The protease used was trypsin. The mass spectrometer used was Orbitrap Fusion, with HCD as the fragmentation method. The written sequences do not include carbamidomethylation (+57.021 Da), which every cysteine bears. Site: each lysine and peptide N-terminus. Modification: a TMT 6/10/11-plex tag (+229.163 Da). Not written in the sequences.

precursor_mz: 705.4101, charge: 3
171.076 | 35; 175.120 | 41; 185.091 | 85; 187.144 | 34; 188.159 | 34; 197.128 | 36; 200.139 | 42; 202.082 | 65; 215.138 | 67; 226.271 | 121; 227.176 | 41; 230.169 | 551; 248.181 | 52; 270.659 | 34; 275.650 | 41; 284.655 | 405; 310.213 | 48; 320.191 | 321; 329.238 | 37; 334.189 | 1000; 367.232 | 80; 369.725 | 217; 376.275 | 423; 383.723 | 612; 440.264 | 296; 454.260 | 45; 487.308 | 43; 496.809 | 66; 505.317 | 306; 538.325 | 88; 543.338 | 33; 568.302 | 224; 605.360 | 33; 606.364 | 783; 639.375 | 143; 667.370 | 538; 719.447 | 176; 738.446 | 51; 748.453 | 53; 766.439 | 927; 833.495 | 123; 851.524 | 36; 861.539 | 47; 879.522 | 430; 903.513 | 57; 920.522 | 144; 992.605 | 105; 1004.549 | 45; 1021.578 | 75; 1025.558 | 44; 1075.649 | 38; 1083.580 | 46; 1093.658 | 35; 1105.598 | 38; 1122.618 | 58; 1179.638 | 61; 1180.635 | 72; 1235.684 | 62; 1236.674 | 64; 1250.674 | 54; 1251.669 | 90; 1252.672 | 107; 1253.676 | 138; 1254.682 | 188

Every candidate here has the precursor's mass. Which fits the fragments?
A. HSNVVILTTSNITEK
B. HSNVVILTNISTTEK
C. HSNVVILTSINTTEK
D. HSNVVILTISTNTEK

A fits best. For the b and y ions, the match counts are 21 for A, 19 for B, 19 for C and 19 for D.

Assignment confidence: 99%
Annotation: 187.144 [LT-CO internal] | 197.128 [LT-H2O internal] | 202.082 [SN internal] | 215.138 [LT internal] | 227.176 [IL internal] | 230.169 [cleaved tag] | 275.650 [b3-H2O++] | 284.655 [b3++] | 334.189 [b4++] | 367.232 [b1] | 376.275 [y1] | 383.723 [b5++] | 440.264 [b6++] | 454.260 [b2] | 487.308 [y2-H2O] | 496.809 [b7++] | 505.317 [y2] | 538.325 [b8-H2O++] | 568.302 [b3] | 606.364 [y3] | 639.375 [a4] | 667.370 [b4] | 719.447 [y4] | 738.446 [a5] | 766.439 [b5] | 833.495 [y5] | 851.524 [a6] | 879.522 [b6] | 920.522 [y6] | 992.605 [b7] | 1004.549 [y7-NH3] | 1021.578 [y7] | 1075.649 [b8-H2O] | 1093.658 [b8] | 1105.598 [y8-NH3] | 1122.618 [y8]